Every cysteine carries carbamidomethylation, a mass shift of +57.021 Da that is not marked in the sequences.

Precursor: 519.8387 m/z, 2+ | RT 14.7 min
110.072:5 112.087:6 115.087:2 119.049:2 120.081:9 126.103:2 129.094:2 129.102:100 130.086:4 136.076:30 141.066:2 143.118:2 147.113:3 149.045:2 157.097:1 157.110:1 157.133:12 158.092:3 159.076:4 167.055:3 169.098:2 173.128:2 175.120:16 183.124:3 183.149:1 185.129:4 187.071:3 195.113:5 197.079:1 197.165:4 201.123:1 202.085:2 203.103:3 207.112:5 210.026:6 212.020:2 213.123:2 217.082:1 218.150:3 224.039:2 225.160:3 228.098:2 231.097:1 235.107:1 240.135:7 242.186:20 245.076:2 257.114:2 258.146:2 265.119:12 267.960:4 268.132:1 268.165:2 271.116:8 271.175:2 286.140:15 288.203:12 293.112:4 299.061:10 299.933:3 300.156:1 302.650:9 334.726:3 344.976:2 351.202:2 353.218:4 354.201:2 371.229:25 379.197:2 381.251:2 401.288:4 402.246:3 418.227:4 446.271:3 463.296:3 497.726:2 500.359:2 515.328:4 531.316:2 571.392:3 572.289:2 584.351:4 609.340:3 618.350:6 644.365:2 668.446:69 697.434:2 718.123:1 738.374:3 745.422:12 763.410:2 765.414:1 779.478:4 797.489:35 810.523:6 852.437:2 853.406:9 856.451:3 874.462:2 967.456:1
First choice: LKEPAVLLR
Est. probability: 0.70
Alternative assignments: LKEPAVILR (0.25)
Precursor neutral mass: 1037.663 Da
Fragment ions for the first candidate: 112.087 (imm(R-NH3)), 157.110 (y1-H2O), 158.092 (y1-NH3), 175.120 (y1), 225.160 (b2-NH3), 242.186 (b2), 268.165 (int PAV), 271.175 (y2-NH3), 288.203 (y2), 334.726 (y6 2+), 353.218 (b3-H2O), 354.201 (b3-NH3), 371.229 (b3), 381.251 (int PAVL), 401.288 (y3), 463.296 (y8 2+), 500.359 (y4), 571.392 (y5), 668.446 (y6), 779.478 (y7-H2O), 797.489 (y7)

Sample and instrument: The material is from Brachypodium distachyon. The sample: material: leaf; health: healthy; extract: co-immunoprecipitation eluate, in-gel trypsin digest. Proteins were cut into peptides with trypsin. Recorded with HCD fragmentation (instrument: Q Exactive HF).